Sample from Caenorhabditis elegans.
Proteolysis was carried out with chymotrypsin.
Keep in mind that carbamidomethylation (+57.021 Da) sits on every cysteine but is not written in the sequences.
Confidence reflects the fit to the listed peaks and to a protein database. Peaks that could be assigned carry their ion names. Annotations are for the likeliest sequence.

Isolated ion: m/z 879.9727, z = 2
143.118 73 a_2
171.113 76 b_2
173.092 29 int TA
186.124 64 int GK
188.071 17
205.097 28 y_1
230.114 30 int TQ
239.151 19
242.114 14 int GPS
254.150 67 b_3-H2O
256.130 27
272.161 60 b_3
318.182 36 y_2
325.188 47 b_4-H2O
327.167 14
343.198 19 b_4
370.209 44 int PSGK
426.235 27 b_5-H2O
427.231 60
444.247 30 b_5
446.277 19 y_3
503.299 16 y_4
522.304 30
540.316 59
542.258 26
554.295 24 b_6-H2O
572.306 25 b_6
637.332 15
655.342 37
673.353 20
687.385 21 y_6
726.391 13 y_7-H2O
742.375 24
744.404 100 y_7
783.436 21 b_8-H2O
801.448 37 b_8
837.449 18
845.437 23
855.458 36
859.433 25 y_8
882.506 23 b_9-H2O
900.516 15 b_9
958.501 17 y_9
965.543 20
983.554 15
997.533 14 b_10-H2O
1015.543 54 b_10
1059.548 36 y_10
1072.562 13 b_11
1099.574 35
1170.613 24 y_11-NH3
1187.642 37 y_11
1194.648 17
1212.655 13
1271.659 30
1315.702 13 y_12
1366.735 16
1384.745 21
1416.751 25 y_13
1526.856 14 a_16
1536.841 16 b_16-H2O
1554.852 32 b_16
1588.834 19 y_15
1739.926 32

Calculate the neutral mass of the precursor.
Computed: 1757.931 Da. Method: (m/z − 1.00728) × 2.

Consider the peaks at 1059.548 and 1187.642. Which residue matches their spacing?
Observed difference: 128.094. Matching residue: lysine (K). Residue mass: 128.095.

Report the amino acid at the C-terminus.
Tryptophan, i.e. W.

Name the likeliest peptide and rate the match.
AVTATQKTVDGPSGKLW - confident, 99%